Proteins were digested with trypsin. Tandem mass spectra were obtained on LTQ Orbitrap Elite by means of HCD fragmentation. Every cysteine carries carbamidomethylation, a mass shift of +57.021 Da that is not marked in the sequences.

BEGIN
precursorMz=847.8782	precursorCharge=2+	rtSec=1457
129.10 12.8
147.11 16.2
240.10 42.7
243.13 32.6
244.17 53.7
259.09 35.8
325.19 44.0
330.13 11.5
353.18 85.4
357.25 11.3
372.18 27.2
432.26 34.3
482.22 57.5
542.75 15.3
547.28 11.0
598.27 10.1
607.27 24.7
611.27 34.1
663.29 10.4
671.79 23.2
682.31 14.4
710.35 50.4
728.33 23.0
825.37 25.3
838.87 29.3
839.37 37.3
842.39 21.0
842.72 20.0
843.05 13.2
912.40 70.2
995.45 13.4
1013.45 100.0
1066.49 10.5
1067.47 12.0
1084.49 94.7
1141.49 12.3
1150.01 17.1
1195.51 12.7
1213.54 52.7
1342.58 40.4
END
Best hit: (-17.03)-QQIEEATSDYDREK (0.99)
Precursor mass error: -0.8 ppm; Share of listed intensity explained: 87%; Backbone bonds with an ion: 11 of 13; Observed mass: 1693.742 Da; Order not fixed by the main ion series: Q1-Q2, R12-E13
Explained peaks: y1-H2O 129.10, y1 147.11, b2 240.10, int IE 243.13, int EE 259.09, a3 325.19, int EEA 330.13, b3 353.18, int IEE 372.18, y3 432.26, b4 482.22, y9(2+) 542.75, y4 547.28, y10-H2O(2+) 598.27, y10(2+) 607.27, b5 611.27, y11(2+) 671.79, b6 682.31, y5 710.35, y12(2+) 728.33, y6 825.37, parent-H2O(2+) 838.87, parent-NH3(2+) 839.37, y7 912.40, y8-H2O 995.45, y8 1013.45, y9-H2O 1066.49, y9-NH3 1067.47, y9 1084.49, y10-H2O 1195.51, y10 1213.54, y11 1342.58